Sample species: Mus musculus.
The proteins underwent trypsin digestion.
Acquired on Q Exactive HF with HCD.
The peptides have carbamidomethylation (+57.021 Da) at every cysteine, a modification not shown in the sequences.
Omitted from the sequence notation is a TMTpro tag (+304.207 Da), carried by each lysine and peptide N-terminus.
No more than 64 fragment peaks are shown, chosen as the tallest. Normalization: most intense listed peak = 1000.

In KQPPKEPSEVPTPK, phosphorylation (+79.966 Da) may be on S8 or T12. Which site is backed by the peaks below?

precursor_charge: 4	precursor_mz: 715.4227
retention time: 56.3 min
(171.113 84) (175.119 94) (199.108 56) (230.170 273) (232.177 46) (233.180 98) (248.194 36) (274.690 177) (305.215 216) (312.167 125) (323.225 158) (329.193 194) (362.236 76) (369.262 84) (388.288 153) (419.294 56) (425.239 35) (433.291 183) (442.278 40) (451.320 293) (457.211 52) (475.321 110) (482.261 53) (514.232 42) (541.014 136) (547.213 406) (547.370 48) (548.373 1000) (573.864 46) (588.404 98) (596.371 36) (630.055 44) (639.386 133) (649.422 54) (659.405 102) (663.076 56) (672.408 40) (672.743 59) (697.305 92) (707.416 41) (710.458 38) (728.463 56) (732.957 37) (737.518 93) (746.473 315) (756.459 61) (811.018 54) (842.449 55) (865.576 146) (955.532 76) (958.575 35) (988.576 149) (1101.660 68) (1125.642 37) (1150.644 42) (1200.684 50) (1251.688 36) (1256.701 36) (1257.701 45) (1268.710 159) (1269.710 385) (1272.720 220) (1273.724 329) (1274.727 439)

S8 is the modified position, so the peptide reads KQPPKEPS(+79.97)EVPTPK. Putting the modification on S8 matches y3 at 649.422 and y4 at 746.473; putting it on T12 does not.

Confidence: 99%
Ion assignments: y2 548.373 | y9-H3PO4 1269.710 | y4 746.473 | y1 451.320 | tag ion 305.215 | b2²⁺ 433.291 | y2²⁺ 274.690 | b2 865.576 | b6³⁺ 541.014 | internal PKE 659.405 | b1 737.518 | b1²⁺ 369.262 | internal PPKE 756.459 | y4-H2O 728.463 | b6²⁺ 811.018 | y3 649.422 | b9-H3PO4²⁺ 958.575